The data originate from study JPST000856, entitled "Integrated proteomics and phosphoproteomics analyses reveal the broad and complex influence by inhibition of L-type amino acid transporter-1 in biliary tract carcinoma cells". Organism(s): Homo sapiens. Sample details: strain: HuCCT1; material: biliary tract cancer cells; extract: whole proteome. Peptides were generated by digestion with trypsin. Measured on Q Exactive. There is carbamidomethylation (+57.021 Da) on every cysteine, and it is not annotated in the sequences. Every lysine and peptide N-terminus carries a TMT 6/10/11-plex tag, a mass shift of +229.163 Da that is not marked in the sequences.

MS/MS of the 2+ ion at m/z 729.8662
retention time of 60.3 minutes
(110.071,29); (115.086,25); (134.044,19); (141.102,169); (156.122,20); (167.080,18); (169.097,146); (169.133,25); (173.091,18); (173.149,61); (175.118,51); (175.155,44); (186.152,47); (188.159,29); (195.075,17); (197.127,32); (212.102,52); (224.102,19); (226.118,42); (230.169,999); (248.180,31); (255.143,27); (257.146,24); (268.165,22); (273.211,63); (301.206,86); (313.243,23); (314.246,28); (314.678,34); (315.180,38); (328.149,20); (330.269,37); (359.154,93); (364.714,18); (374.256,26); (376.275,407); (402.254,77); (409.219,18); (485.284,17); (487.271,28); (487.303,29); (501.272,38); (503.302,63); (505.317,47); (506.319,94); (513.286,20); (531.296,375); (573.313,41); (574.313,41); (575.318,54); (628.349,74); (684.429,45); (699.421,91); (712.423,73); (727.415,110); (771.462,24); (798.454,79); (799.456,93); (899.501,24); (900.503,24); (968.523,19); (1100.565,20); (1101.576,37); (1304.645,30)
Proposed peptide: ATEPVATSNPAGD (high, 99%)
Modified residues: only the fixed ones; Theoretical neutral mass: 1457.7201 Da; Organism: Homo sapiens; Termini: one end was not made by the enzyme; Residues whose order the peaks leave open: S8-N9, P10-G12
Peak assignments: 134.044 = y1; 226.118 = internal PAG; 230.169 = whole tag; 268.165 = internal PVA; 273.211 = a1; 301.206 = b1; 328.149 = internal TEP; 359.154 = y4; 374.256 = a2; 402.254 = b2; 503.302 = a3; 513.286 = b3-H2O; 531.296 = b3; 628.349 = b4; 699.421 = a5; 727.415 = b5; 798.454 = b6; 899.501 = b7; 900.503 = b7 M+1; 968.523 = b8-H2O; 1100.565 = b9